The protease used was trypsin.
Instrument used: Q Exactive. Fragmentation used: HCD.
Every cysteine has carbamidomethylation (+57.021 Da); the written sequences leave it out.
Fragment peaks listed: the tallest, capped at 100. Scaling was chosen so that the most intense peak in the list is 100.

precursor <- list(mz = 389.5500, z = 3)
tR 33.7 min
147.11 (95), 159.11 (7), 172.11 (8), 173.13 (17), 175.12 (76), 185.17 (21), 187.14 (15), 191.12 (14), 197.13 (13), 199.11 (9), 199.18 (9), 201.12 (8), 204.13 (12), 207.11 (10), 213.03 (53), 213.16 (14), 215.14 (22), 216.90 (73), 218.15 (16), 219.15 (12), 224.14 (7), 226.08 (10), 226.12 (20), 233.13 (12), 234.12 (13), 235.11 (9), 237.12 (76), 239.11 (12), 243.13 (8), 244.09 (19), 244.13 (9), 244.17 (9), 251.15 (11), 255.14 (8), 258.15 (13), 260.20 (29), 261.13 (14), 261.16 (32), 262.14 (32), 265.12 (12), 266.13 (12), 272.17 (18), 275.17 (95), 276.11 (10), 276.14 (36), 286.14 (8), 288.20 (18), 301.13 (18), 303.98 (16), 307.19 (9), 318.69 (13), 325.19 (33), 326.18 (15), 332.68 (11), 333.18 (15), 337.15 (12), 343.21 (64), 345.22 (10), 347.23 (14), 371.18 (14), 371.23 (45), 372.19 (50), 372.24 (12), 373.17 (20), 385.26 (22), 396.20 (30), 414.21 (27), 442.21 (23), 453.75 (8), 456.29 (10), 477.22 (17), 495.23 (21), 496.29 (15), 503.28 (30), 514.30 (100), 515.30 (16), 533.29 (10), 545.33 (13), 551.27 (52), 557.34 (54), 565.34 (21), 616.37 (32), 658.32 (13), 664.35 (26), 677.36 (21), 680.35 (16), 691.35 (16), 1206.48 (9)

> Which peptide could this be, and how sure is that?
HYLHIIENK (99%)

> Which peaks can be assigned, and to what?
147.11 -> y1, 243.13 -> y4-H2O++, 244.13 -> y2-NH3, 261.16 -> y2, 276.14 -> b4++, 301.13 -> b2, 332.68 -> b5++, 372.19 -> y3-H2O, 373.17 -> y3-NH3, 396.20 -> b3-H2O, 414.21 -> b3, 453.75 -> b7++, 503.28 -> y4, 515.30 -> y8++, 551.27 -> b4, 616.37 -> y5, 664.35 -> b5

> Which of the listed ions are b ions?
b2, b3, b4, b5 and b7.

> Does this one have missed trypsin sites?
There are none.

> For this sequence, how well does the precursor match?
Error +3.2 ppm vs. calculated m/z 389.5487.

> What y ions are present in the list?
y1, y2, y4, y5 and y8.